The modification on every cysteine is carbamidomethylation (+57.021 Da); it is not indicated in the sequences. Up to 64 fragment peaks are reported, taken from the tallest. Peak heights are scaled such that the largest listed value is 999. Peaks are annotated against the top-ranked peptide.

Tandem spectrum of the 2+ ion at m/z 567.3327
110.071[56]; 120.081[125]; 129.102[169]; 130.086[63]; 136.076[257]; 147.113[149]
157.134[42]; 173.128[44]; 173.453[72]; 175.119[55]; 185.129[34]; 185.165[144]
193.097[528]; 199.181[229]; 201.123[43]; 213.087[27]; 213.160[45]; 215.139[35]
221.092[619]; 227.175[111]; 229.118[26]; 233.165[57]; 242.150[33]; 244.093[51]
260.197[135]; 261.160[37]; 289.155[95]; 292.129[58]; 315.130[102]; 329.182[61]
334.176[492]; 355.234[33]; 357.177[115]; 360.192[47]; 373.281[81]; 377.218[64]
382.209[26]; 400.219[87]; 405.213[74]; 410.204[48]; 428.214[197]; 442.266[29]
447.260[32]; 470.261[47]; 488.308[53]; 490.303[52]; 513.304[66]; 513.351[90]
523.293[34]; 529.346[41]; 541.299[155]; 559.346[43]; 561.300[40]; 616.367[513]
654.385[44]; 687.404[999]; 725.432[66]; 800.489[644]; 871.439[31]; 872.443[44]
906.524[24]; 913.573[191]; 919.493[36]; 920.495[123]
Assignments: 687.404 is y7; 800.489 is y8; 221.092 is b2; 193.097 is a2; 616.367 is y6; 334.176 is b3; 136.076 is immonium Y; 199.181 is int. LL-CO; 913.573 is y9; 129.102 is y1-H2O; 147.113 is y1; 260.197 is y2; 357.177 is int. GADI; 227.175 is int. LL; 315.130 is int. AGAD; 373.281 is y3; 130.086 is y1-NH3; 488.308 is y4; 244.093 is int. GAD; 201.123 is int. DI-CO; 559.346 is y5; 157.134 is int. LA-CO; 185.129 is int. LA; 242.150 is int. LAG; 355.234 is int. LLAG; 447.260 is b4; 229.118 is int. DI
Putative peptide: GYLLAGADIIK
Chance of being right: 0.99
Alternatives: -
Mods: none; Calculated monoisotopic mass: 1132.6492 Da; Error: +1.4 ppm; Share of listed intensity explained: 71%; Cleavages seen: 9 of 10; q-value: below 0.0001; Protein match: Methionine synthase (SMUL_2129, A0AA86APA2); Position in protein: 57-67; Organism: Sulfurospirillum multivorans; Precursor neutral mass: 1132.651 Da

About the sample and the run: Organisms in this study: Sulfurospirillum multivorans and Sulfurospirillum cavolei NBRC 109482. Conditions of this sample: material: cells; extract: crude extract, short SDS gel cleanup. Protease for the digest: trypsin. Instrument = Orbitrap Fusion; fragmentation = HCD.